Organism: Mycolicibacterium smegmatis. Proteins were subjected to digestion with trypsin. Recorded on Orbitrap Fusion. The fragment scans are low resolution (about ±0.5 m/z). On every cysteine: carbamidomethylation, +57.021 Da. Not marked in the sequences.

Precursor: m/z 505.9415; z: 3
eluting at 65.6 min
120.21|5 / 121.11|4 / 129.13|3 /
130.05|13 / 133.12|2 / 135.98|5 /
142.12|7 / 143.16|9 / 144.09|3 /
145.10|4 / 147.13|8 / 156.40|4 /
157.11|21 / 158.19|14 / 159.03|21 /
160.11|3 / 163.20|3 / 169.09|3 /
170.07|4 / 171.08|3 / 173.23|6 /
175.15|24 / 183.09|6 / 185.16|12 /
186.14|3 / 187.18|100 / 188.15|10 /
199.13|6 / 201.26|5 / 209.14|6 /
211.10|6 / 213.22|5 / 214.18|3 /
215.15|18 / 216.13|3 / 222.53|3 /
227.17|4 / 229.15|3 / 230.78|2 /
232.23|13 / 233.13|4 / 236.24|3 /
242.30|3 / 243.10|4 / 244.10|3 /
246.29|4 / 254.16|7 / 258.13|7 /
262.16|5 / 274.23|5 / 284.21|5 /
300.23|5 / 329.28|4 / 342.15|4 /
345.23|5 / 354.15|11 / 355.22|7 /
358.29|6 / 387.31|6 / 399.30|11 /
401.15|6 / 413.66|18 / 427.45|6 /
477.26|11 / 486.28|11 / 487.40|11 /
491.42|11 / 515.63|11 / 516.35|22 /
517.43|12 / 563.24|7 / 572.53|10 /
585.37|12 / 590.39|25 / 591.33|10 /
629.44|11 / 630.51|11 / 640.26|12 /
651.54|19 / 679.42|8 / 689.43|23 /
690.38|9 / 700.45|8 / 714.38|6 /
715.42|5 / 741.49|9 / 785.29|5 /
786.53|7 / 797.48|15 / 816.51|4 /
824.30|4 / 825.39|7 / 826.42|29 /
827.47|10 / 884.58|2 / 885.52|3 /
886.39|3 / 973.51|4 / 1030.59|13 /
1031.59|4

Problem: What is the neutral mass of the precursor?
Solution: 1514.803 Da, from (m/z − 1.00728) × 3.

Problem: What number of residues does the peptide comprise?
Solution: It has 14 residues.

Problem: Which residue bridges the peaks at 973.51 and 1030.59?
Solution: The spacing of 57.08 matches glycine (G), whose residue mass is 57.02.

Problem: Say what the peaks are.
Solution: 175.15 (y1); 246.29 (y2); 477.26 (y4); 590.39 (y5); 689.43 (y6); 826.42 (y7); 413.66 (y7(2+)); 973.51 (y8); 487.40 (y8(2+)); 1030.59 (y9); 572.53 (y10(2+)); 651.54 (y12(2+)); 215.15 (b2); 486.28 (b5); 157.11 (y1-H2O); 229.15 (y2-NH3); 300.23 (y3-NH3); 187.18 (a2); 120.21 (imm F); 591.33 (y5 iso1); 1031.59 (y9 iso1)

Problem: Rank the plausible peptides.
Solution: {"TLASLGFHVICAAR": 0.99}

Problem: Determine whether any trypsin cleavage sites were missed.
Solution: None.

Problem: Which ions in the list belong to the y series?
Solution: y1, y2, y4, y5, y6, y7, y8, y9, y10 and y12.

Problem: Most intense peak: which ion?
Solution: mz=187.18; ion=a2; description=the first 2 residues (TL), charge 1+, minus CO

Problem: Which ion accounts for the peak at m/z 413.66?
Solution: The peak at m/z 413.66 belongs to y7(2+), i.e. the last 7 residues (HVICAAR), charge 2+.